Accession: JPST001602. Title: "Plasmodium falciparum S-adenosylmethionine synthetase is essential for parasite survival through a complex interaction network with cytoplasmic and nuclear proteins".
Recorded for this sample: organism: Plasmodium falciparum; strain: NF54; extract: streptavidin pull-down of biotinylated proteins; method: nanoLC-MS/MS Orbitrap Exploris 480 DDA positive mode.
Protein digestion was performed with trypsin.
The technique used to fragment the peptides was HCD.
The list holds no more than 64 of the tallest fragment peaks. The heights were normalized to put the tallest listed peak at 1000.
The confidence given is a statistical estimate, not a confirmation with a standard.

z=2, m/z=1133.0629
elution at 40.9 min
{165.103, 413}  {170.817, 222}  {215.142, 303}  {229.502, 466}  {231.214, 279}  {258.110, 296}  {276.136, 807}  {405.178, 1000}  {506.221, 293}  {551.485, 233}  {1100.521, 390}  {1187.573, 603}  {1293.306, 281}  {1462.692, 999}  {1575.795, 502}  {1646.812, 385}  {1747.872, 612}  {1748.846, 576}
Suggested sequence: FQEITALFQSYQEYEQLK, probability 0.99
Modified residues: none; Elemental formula: C105H153N23O33; Precursor error: +4.9 ppm; Bond coverage: 9 of 17; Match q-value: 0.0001; Precursor neutral mass: 2264.111 Da
Marked peaks: int. IT at 215.142, int. QE at 258.110, b2 at 276.136, b3 at 405.178, y8 at 1100.521, y9 at 1187.573, y11 at 1462.692, y12 at 1575.795, y13 at 1646.812, y14 at 1747.872, b14 at 1748.846